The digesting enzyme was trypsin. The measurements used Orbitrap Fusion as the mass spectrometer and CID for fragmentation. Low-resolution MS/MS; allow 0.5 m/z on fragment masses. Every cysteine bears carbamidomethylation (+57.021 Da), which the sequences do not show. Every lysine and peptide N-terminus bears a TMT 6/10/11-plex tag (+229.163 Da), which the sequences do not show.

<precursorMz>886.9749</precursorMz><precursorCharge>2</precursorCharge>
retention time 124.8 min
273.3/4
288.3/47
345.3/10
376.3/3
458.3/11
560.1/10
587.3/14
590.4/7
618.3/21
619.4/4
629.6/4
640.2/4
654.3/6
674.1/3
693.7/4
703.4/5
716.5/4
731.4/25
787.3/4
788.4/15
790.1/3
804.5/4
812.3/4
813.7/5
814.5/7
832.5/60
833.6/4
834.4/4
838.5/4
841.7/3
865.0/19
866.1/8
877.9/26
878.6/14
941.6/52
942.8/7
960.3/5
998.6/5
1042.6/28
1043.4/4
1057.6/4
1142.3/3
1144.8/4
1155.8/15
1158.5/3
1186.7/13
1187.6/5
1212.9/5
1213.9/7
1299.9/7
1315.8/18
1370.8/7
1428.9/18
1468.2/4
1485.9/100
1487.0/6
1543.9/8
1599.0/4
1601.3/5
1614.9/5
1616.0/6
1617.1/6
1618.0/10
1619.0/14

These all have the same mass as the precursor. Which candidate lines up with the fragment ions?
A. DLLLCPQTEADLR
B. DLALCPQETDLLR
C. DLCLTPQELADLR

C, which is DLCLTPQELADLR. b and y ions matched: 11 for A, 7 for B and 19 for C.

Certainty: 0.99
Assigned peaks: 288.3 is y(2); 345.3 is b(1); 458.3 is b(2); 587.3 is y(5); 590.4 is a(3); 618.3 is b(3); 619.4 is b(3) iso1; 703.4 is a(4); 716.5 is y(6); 731.4 is b(4); 804.5 is a(5); 814.5 is b(5)-H2O; 832.5 is b(5); 833.6 is b(5) iso1; 877.9 is precursor-H2O++; 941.6 is y(8); 942.8 is y(8) iso1; 1042.6 is y(9); 1043.4 is y(9) iso1; 1057.6 is b(7); 1155.8 is y(10); 1186.7 is b(8); 1187.6 is b(8) iso1; 1299.9 is b(9); 1315.8 is y(11); 1370.8 is b(10); 1428.9 is y(12); 1485.9 is b(11); 1487.0 is b(11) iso1; 1599.0 is b(12)